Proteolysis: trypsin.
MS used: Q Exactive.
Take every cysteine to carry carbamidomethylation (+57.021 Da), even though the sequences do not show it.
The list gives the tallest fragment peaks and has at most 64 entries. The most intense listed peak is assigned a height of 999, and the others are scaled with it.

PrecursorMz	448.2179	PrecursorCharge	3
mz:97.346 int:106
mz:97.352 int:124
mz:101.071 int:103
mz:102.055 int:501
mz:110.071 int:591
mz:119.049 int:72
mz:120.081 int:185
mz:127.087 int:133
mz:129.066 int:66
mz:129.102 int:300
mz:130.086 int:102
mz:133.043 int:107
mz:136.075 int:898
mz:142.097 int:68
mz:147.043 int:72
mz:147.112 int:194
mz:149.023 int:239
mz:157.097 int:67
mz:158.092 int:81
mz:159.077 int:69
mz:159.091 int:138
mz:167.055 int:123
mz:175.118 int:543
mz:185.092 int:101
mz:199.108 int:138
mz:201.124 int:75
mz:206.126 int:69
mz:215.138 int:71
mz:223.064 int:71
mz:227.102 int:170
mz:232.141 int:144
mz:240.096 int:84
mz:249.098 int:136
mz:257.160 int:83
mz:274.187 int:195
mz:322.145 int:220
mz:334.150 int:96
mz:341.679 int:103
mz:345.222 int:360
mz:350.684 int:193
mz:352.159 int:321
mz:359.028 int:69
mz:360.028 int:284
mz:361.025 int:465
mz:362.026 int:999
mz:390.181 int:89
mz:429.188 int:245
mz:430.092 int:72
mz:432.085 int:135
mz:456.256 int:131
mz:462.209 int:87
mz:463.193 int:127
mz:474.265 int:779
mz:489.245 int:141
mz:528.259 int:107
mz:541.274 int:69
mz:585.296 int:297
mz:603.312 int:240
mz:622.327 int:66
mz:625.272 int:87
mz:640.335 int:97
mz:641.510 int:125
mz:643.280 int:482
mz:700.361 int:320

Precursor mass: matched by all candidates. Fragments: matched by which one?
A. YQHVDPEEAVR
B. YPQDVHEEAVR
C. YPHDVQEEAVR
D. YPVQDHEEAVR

A
Matches (b and y ions) = 11 for A, 5 for B, 5 for C and 5 for D.

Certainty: secure
Labelled peaks:
Imm-Q: 101.07
Imm-E: 102.06
Imm-H: 110.07
Imm-Y: 136.08
y(1)-NH3: 158.09
y(1): 175.12
int. PE-CO: 199.11
int. PE: 227.10
y(2)-NH3: 257.16
y(2): 274.19
b(5)++: 322.15
y(6)-H2O++: 341.68
y(3): 345.22
y(6)++: 350.68
int. HVD: 352.16
b(3): 429.19
y(4)-H2O: 456.26
y(4): 474.27
b(4): 528.26
y(5)-H2O: 585.30
y(5): 603.31
b(5)-H2O: 625.27
b(5): 643.28
y(6): 700.36